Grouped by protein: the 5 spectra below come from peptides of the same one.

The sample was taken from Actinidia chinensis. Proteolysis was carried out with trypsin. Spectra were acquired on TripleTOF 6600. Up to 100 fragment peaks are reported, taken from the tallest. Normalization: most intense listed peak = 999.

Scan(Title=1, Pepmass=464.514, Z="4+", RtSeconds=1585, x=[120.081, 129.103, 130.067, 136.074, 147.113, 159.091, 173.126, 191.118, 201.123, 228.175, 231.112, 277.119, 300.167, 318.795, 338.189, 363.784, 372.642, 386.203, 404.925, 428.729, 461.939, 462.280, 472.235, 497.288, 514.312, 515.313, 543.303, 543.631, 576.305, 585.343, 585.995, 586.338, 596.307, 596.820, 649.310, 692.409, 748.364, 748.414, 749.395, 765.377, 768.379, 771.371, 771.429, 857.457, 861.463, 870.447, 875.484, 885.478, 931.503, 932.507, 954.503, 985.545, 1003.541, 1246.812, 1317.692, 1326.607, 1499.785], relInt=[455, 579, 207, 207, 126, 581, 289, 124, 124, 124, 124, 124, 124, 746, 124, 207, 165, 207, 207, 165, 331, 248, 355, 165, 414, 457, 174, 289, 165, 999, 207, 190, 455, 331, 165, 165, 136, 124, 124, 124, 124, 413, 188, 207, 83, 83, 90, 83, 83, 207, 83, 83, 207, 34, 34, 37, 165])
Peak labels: imm(F) at 120.081, y1-H2O at 129.103, y1 at 147.113, imm(W) at 159.091, b2 at 228.175, y11^3+ at 461.939, b4 at 472.235, y4-NH3 at 497.288, y4 at 514.312, y13^3+ at 543.303, y5 at 585.343, y14^3+ at 585.995, y11^2+ at 692.409, y6 at 771.429
What it could be:
#1 VKEDVRPIFWANRPK - secure

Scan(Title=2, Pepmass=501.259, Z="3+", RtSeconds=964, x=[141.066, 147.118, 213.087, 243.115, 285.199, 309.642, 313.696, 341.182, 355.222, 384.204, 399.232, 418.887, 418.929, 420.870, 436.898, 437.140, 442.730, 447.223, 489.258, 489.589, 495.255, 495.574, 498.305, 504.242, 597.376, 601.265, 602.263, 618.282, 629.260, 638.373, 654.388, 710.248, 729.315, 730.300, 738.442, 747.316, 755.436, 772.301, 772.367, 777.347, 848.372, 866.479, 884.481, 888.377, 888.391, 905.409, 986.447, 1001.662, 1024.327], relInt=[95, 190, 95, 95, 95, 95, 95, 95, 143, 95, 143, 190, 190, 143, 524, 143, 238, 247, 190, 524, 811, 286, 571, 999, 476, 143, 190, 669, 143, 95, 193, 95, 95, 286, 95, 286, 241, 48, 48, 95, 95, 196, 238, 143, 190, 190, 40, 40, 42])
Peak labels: y7^2+ at 309.642, b3 at 399.232, y5 at 447.223, precursor-H2O^3+ at 495.255, precursor-NH3^3+ at 495.574, b4 at 498.305, y6 at 504.242, b5 at 597.376, y7-NH3 at 601.265, y7 at 618.282, b6 at 654.388, y8-H2O at 729.315, y8-NH3 at 730.300, y8 at 747.316, b7 at 755.436, y9 at 848.372, b8-H2O at 866.479, b8 at 884.481, y10-NH3 at 888.377, y10 at 905.409, y11-H2O at 986.447
What it could be:
#1 IREVVGTENGGGADK - secure

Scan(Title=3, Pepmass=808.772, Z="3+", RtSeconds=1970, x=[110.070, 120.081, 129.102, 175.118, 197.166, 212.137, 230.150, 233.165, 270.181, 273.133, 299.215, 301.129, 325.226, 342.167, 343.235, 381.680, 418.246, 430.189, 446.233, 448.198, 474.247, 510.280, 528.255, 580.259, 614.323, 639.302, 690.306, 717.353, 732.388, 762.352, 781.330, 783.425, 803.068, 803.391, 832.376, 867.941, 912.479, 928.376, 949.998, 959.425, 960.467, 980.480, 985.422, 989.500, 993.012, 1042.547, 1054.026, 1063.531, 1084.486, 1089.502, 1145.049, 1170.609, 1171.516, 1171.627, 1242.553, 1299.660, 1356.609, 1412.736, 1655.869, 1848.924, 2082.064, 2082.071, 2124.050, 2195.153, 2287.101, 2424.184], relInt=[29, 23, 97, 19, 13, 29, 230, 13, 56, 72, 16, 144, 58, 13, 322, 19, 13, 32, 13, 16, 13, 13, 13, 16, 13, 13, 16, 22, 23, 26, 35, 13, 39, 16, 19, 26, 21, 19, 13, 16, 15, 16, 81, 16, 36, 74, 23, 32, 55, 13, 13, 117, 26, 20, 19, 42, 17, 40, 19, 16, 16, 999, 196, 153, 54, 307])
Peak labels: y1 at 175.118, b2-H2O at 212.137, b2 at 230.150, b3-H2O at 325.226, b3 at 343.235, y6 at 717.353, y20^3+ at 732.388, y7 at 832.376, y8 at 960.467, y18^2+ at 993.012, y10 at 1170.609, y11 at 1299.660, y12 at 1412.736, y15 at 1655.869, y19 at 2082.071, y20 at 2195.153
What it could be:
#1 TKIPSEITAALEPIKDNEEAVR - secure

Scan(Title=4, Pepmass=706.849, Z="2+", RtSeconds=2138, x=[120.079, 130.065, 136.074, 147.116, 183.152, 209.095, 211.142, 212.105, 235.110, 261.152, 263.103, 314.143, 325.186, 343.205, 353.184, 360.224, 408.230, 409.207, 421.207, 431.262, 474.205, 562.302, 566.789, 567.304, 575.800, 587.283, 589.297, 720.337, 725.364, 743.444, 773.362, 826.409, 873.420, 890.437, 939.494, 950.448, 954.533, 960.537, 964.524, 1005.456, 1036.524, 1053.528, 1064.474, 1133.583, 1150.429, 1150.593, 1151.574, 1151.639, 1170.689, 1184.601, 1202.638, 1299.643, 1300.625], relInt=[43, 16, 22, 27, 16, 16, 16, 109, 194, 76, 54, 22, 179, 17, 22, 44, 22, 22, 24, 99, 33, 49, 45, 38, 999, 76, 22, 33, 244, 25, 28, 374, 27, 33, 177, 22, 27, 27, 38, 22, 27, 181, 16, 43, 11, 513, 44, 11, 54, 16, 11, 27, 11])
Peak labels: imm(F) at 120.079, imm(Y) at 136.074, PN internal at 212.105, a2 at 235.110, y2 at 261.152, b2 at 263.103, PNL internal at 325.186, y3 at 360.224, y4 at 431.262, y5 at 562.302, y10-H2O^2+ at 566.789, y10^2+ at 575.800, b5 at 587.283, PNLTY internal at 589.297, PNLTYM internal at 720.337, y6 at 725.364, y7 at 826.409, y8 at 939.494, y9 at 1053.528, y10 at 1150.593
What it could be:
#1 DFPNLTYMAVNK - secure

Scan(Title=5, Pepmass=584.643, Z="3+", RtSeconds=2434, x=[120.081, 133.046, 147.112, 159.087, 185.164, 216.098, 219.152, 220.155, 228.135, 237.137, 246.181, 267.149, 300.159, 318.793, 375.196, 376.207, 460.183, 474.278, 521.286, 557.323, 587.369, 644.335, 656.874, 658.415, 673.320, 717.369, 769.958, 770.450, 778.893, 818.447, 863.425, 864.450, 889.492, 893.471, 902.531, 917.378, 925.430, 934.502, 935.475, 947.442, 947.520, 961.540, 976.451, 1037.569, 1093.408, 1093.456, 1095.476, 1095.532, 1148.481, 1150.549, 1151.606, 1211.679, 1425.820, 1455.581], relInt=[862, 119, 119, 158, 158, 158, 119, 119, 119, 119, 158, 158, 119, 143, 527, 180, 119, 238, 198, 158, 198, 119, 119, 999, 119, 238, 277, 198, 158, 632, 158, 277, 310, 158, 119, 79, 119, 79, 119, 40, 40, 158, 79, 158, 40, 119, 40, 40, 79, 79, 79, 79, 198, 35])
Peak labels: imm(F) at 120.081, y1 at 147.112, a2 at 219.152, VQ internal at 228.135, y2 at 246.181, b3 at 375.196, C[+57.0215]ALD internal at 460.183, b4 at 474.278, y5 at 587.369, y6 at 658.415, y7 at 818.447, b8 at 863.425, y8 at 889.492
What it could be:
#1 FVQVQGGFAC[+57.0215]ALDLVK - secure

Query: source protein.
Methylenetetrahydrofolate reductase (CEY00_Acc00387, A0A2R6S0G5).

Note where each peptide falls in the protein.
IREVVGTENGGGADK (7-21), FVQVQGGFACALDLVK (127-142), TKIPSEITAALEPIKDNEEAVR (245-266), VKEDVRPIFWANRPK (329-343), DFPNLTYMAVNK (494-505).

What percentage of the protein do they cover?
80 of 599 residues (13%).